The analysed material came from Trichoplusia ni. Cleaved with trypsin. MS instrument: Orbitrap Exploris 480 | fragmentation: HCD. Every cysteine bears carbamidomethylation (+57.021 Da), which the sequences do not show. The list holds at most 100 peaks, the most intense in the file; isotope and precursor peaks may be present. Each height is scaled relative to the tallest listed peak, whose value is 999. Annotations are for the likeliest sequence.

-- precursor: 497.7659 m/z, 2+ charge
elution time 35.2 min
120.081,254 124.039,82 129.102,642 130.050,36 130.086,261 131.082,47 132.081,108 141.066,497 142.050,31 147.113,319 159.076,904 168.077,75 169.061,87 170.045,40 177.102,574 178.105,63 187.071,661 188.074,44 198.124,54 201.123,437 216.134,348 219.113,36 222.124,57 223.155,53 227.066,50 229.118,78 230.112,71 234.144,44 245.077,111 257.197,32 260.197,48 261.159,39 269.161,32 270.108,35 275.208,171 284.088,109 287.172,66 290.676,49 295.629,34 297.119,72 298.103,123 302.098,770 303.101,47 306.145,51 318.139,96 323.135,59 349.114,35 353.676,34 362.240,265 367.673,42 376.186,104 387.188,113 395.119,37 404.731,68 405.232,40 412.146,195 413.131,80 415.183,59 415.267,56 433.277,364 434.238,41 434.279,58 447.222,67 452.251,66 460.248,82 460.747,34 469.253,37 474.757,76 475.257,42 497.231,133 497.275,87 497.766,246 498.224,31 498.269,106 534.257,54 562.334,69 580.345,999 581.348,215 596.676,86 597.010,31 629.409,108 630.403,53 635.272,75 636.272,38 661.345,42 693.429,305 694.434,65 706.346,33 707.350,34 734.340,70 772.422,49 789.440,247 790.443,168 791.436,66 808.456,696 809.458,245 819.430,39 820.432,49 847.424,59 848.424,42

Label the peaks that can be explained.
120.081 → Imm-F
129.102 → y1-H2O
130.086 → y1-NH3
147.113 → y1
159.076 → a2
169.061 → b2-H2O
187.071 → b2
188.074 → b2 13C
198.124 → int SK-H2O
201.123 → int DI-CO
216.134 → int SK
219.113 → int FA
227.066 → int ED-H2O
229.118 → int DI
245.077 → int ED
257.197 → y2-H2O
261.159 → int IF
269.161 → int ASK-H2O
275.208 → y2
284.088 → b3-H2O
287.172 → int ASK
290.676 → y5(2+)
302.098 → b3
303.101 → b3 13C
306.145 → int FAS
362.240 → y3
376.186 → int DIF
387.188 → a4
404.731 → y7(2+)
405.232 → y7(2+) 13C
415.183 → b4
415.267 → y4-H2O
433.277 → y4
434.238 → int FASK
434.279 → y4 13C
447.222 → int DIFA
460.248 → y8-H2O(2+)
460.747 → y8-H2O(2+) 13C
469.253 → y8(2+)
497.766 → prec(2+)
498.269 → prec(2+) 13C
562.334 → y5-H2O
580.345 → y5
581.348 → y5 13C
693.429 → y6
694.434 → y6 13C
791.436 → y7-NH3
808.456 → y7
809.458 → y7 13C

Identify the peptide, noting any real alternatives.
GEDIFASKK
Probability correct: 99%